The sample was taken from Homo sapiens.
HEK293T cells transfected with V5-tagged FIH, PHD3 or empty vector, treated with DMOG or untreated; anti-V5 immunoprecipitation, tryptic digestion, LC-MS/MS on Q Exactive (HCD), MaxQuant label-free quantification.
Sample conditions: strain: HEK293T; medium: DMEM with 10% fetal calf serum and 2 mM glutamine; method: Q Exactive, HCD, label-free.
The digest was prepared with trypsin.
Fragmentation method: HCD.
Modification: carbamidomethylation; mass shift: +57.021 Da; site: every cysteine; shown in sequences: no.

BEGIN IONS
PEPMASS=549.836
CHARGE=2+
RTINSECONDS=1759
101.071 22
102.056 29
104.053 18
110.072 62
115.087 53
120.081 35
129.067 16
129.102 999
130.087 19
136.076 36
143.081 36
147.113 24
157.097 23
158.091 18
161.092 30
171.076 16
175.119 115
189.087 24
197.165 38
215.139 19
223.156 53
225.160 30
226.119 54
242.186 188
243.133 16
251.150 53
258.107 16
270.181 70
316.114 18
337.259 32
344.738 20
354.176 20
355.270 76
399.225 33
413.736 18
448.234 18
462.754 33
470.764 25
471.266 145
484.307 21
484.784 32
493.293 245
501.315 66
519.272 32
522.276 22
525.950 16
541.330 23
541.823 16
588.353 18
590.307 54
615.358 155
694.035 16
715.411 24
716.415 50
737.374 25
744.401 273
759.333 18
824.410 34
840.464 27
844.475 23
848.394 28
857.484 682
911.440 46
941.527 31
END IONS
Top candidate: LKLENGGLVR
Posterior probability: 0.99
Mods: none
Calculated mass: 1097.6557 Da
Organism: Homo sapiens
Order taken from the database: G6-V9
Explained peaks: 102.056 is imm. E | 158.091 is y1-NH3 | 175.119 is y1 | 215.139 is int LE-CO | 225.160 is b2-NH3 | 242.186 is b2 | 243.133 is int LE | 270.181 is int GLV | 337.259 is b3-H2O | 355.270 is b3 | 484.784 is y9-NH3²⁺ | 493.293 is y9²⁺ | 501.315 is y5 | 615.358 is y6 | 744.401 is y7 | 840.464 is y8-NH3 | 857.484 is y8